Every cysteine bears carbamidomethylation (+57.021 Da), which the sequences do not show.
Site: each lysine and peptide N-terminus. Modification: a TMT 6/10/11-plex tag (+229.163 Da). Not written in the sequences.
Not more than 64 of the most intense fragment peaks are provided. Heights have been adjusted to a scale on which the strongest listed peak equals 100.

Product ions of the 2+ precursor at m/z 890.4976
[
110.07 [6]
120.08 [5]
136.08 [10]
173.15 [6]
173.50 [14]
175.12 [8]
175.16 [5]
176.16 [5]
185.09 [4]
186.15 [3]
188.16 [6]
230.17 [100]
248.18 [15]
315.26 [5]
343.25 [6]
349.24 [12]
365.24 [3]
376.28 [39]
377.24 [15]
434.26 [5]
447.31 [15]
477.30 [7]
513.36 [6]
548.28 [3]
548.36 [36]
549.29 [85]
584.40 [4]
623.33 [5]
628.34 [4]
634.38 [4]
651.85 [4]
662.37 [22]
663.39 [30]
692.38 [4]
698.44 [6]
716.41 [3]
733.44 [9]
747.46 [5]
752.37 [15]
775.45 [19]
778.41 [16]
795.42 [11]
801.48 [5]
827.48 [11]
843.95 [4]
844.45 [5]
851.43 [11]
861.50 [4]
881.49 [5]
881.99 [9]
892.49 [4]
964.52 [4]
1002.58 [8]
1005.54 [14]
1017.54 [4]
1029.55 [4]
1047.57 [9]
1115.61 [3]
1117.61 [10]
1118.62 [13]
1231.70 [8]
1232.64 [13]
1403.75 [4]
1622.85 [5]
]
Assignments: [(376.28, "y(1) +K"), (447.31, "y(2) +A"), (548.36, "y(3) +T"), (663.39, "y(4) +D"), (778.41, "y(5) +D"), (1005.54, "y(7) +NI"), (1118.62, "y(8) +L"), (1231.70, "y(9) +L"), (1403.75, "y(11) +GD"), (377.24, "b(1) +F"), (434.26, "b(2) +G"), (549.29, "b(3) +D"), (662.37, "b(4) +L"), (775.45, "b(5) +L"), (1002.58, "b(7) +NI"), (1117.61, "b(8) +D"), (1232.64, "b(9) +D"), (349.24, "a(1)"), (634.38, "a(4)"), (747.46, "a(5)"), (881.49, "parent-18^2+"), (881.99, "parent-17^2+"), (120.08, "F immonium"), (230.17, "whole tag")]
Match: FGDLLNIDDTAK
Match confidence: 0.99
Formula: C74[13C]8H132N16[15N]2O25; Monoisotopic mass: 1778.9820 Da; Mass error: -0.8 ppm; Share of listed intensity explained: 66%; Cleavages seen: 10 of 11; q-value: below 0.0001; Observed mass: 1778.981 Da; Order not shown by the fragments: N6-I7
Probable co-eluting peptide: VLAANEYGIGLPAETTEPVKVSEPPLPPGR [z=4] - y(1) 175.12, b(3) 513.36, b(4) 584.40, b(5) 698.44, y(7) 733.44, b(6) 827.48, b(8) 1047.57

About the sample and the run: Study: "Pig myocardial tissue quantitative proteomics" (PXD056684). Taxonomy: Sus scrofa domesticus. Conditions of this sample: strain: Large White; material: myocardial tissue. The digestion used trypsin. Acquired on Orbitrap Fusion with HCD.